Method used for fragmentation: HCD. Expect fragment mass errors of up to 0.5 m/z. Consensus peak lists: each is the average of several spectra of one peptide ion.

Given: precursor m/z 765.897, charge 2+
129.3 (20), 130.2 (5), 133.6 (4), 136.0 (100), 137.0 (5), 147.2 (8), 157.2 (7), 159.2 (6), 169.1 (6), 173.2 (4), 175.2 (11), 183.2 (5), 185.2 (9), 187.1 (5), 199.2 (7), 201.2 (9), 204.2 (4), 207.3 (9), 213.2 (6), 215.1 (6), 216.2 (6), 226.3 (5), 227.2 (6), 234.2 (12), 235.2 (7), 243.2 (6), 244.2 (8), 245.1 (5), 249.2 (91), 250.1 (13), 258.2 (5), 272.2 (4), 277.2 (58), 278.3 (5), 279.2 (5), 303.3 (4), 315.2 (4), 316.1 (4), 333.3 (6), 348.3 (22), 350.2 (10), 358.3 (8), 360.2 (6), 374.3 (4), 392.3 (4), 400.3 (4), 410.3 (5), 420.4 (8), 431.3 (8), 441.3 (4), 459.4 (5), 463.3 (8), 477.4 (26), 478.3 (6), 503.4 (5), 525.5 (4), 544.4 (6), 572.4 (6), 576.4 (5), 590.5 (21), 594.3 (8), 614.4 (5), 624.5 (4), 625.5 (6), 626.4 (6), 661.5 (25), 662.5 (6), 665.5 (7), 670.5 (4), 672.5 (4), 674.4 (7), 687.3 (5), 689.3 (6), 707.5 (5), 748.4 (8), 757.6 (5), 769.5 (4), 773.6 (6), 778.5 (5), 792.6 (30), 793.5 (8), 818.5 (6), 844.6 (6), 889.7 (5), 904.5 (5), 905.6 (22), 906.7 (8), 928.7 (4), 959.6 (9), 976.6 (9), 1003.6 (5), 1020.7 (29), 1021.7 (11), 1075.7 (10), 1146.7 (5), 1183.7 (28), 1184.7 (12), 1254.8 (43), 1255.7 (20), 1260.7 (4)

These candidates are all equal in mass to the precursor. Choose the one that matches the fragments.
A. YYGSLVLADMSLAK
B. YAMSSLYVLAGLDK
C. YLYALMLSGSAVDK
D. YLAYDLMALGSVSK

(D)

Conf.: almost certain
Matched peaks:
| m/z | ion |
|---|---|
| 147.2 | y1 |
| 234.2 | y2 |
| 249.2 | a2 |
| 277.2 | b2 |
| 333.3 | y3 |
| 348.3 | b3 |
| 420.4 | y4 |
| 459.4 | y5-H2O |
| 477.4 | y5 |
| 478.3 | y5 iso1 |
| 572.4 | y6-H2O |
| 590.5 | y6 |
| 626.4 | b5 |
| 661.5 | y7 |
| 662.5 | y7 iso1 |
| 792.6 | y8 |
| 793.5 | y8 iso1 |
| 905.6 | y9 |
| 906.7 | y9 iso1 |
| 1003.6 | y10-NH3 |
| 1020.7 | y10 |
| 1021.7 | y10 iso1 |
| 1183.7 | y11 |
| 1184.7 | y11 iso1 |
| 1254.8 | y12 |
| 1255.7 | y12 iso1 |